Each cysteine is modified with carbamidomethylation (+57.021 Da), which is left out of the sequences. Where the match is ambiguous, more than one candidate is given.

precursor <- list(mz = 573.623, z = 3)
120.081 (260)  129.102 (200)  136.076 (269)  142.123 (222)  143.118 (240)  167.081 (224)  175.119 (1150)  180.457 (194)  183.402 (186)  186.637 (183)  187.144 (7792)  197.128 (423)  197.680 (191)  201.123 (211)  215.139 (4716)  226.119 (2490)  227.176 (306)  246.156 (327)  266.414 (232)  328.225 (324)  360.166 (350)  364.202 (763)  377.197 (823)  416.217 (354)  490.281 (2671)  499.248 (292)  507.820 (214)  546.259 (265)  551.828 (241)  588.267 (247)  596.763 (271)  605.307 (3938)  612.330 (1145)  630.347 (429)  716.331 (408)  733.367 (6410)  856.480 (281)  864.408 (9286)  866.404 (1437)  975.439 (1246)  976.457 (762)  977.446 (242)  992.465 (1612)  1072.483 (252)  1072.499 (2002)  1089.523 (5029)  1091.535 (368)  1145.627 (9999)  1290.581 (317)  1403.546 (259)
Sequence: TLITSNPQMQDLMAR (confident, 99%)
Modified residues: none
Neutral mass: 1717.847 Da
Residues whose order the peaks leave open: T1-L2, T4-N6
Peak labels: {"864.408": "y7", "187.144": "a2", "733.367": "y6", "1089.523": "y9", "215.139": "b2", "605.307": "y5", "490.281": "y4", "226.119": "PQ internal", "1072.499": "y9-NH3", "992.465": "y8", "975.439": "y8-NH3", "175.119": "y1", "612.330": "b6-H2O", "377.197": "y3", "630.347": "b6", "197.128": "b2-H2O", "416.217": "ITSN internal", "360.166": "y3-NH3", "246.156": "y2", "328.225": "b3", "227.176": "LI internal"}

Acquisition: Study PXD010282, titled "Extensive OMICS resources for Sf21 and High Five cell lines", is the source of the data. Species in the dataset: Spodoptera frugiperda and Trichoplusia ni. Sample details: strain: High Five; material: cells; extract: tryptic peptides, high pH reversed-phase prefractionated; method: MaxQuant Andromeda peak list, HCD FTMS. The proteins had been digested by trypsin. Processing: isotope clusters collapsed and converted to charge 1; other peaks left as measured.